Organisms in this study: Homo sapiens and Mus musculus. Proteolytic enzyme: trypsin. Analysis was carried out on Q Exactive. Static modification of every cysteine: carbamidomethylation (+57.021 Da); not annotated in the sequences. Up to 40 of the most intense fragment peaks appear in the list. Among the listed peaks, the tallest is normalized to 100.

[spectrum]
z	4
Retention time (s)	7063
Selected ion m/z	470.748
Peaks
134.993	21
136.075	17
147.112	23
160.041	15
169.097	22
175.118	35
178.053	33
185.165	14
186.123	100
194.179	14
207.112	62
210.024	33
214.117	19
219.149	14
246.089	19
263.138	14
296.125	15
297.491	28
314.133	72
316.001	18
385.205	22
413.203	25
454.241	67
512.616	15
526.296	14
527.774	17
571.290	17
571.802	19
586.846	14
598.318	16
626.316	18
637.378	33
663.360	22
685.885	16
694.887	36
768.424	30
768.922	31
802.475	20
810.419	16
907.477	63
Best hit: NVPTDVLSFPFHEHLK, 99%
Elemental formula: C88H130N22O24 | Calculated monoisotopic mass: 1878.9628 Da | Cleavages seen: 9 of 15 | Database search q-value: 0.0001 | Protein: Endoribonuclease YbeY (YBEY, P58557) | Location: 58-73 | Protein's organism: Homo sapiens | Precursor neutral mass: 1878.963 Da | Order taken from the database: N1-V2, P3-V6, E13-L15
Ion assignments: a2 = 186.123, PTD internal = 314.133, y7^2+ = 454.241, y7 = 907.477, VPTD internal = 413.203, y1 = 147.112, y5 = 663.360, b2 = 214.117, b6 = 626.316, y9^2+ = 571.290, y8^2+ = 527.774, y6 = 810.419, a6 = 598.318, PTD-H2O internal = 296.125, y4 = 526.296